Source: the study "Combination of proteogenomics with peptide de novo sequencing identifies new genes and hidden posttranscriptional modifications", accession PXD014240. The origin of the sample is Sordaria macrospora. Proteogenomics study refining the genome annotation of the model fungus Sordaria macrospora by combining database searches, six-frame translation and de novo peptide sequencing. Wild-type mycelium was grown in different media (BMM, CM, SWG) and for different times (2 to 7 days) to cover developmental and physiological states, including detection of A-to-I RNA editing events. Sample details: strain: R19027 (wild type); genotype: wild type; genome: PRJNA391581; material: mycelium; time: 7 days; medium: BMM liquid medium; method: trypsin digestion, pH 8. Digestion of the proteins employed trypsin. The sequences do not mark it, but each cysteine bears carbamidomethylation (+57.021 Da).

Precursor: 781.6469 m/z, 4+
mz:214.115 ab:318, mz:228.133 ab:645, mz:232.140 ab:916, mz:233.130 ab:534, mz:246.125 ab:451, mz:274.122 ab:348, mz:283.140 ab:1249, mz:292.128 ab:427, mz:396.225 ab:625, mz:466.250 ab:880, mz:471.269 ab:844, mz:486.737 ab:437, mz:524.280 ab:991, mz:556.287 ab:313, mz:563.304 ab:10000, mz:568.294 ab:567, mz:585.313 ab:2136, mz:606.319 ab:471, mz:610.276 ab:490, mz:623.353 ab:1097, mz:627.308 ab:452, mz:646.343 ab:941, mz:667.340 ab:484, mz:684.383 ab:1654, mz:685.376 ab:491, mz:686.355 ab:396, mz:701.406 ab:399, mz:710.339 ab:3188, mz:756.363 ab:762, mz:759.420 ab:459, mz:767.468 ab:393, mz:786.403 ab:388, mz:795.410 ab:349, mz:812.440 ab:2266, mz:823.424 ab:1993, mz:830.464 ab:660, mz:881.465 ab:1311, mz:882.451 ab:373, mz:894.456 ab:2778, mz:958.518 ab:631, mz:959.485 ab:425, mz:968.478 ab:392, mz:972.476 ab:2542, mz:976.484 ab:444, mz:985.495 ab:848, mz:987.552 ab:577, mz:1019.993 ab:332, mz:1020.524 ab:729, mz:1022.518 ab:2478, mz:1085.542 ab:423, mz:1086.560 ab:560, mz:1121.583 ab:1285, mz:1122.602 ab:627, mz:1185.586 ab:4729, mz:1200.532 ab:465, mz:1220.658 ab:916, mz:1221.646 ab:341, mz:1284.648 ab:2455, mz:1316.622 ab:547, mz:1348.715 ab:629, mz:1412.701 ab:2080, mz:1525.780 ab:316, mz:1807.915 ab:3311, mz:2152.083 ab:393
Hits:
#1 KWGVNVQCLSGSPANLQVYQAIM[+15.9949]PPHGR (secure)
PTMs: oxidation on M23 | Formula: C137H215N41O39S2 | Theoretical neutral mass: 3122.5542 Da | Precursor error: +1.4 ppm | Explained intensity: 81% | Backbone bonds with an ion: 19 of 27 | Protein: Serine hydroxymethyltransferase (SMACR_03713, A0A8S9A4H1) | Residues: 182-209 | Order not shown by the fragments: K1-V4, G11-S12, P13-N15, P25-H26, G27-R28
Marked peaks:
232.140	y2+ +GR
466.250	y4+ +PH
563.304	y5+ +P
710.339	y6+ +M[+15.9949]
823.424	y7+ +I
894.456	y8+ +A
1022.518	y9+ +Q
1185.586	y10+ +Y
1284.648	y11+ +V
1412.701	y12+ +Q
1525.780	y13+ +L
1807.915	y16+ +PAN
976.484	y18++ +GS
1019.993	y19++ +S
2152.083	y20+ +L
471.269	b4+
585.313	b5+ +N
684.383	b6+ +V
812.440	b7+ +Q
972.476	b8+ +C
486.737	b8++
1085.542	b9+ +L
1316.622	b12+ +SGS
646.343	y6-CH4SO+
759.420	y7-CH4SO+
830.464	y8-CH4SO+
958.518	y9-CH4SO+
1121.583	y10-CH4SO+
1348.715	y12-CH4SO+
568.294	b5-NH3+
795.410	b7-NH3+
228.133	int VQ
246.125	int CL-CO
274.122	int CL
283.140	int PAN
292.128	int YQ
396.225	int PANL
524.280	int PANLQ
623.353	int PANLQV